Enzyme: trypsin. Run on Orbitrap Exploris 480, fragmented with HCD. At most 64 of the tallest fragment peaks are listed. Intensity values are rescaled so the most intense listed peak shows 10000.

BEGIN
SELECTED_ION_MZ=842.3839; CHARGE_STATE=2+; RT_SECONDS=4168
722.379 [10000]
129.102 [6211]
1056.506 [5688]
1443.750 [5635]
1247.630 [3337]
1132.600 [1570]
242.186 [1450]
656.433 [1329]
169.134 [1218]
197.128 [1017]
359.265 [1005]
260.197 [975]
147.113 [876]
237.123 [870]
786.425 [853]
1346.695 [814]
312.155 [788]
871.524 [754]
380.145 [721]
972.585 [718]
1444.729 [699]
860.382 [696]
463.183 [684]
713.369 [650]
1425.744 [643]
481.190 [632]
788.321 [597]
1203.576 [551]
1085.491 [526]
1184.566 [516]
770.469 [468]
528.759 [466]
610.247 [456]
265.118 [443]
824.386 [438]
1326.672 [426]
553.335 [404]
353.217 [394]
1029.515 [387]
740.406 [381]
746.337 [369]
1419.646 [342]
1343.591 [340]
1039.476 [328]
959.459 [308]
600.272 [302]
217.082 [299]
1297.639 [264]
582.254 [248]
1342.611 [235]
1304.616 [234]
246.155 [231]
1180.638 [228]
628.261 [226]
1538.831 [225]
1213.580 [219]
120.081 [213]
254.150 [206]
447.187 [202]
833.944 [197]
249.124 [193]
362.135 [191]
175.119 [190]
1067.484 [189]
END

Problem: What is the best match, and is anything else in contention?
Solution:
  TYDTFPVNGNEAEAR, probability 99%

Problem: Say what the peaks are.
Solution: imm F (120.081), y1 (175.119), a2 (237.123), y2 (246.155), b2 (265.118), b3-H2O (362.135), b3 (380.145), b4-H2O (463.183), b4 (481.190), y10^2+ (528.759), b5-H2O (610.247), b5 (628.261), y7 (746.337), b7 (824.386), y8 (860.382), y9 (959.459), y10-NH3 (1039.476), y10 (1056.506), y11 (1203.576), y12 (1304.616), y13 (1419.646)
Likely co-fragmented peptide: LKPVDC[+57.0215]TTNPSIVLK, 2+, precursor 842.97. Ions: y1 (147.113), b2 (242.186), y2 (260.197), y3 (359.265), b5 (553.335), y6 (656.433), b6 (713.369), y8 (871.524), y10 (1132.600), b11 (1213.580), y11 (1247.630), b12 (1326.672), y12 (1346.695), b13 (1425.744), y13 (1443.750), b14 (1538.831)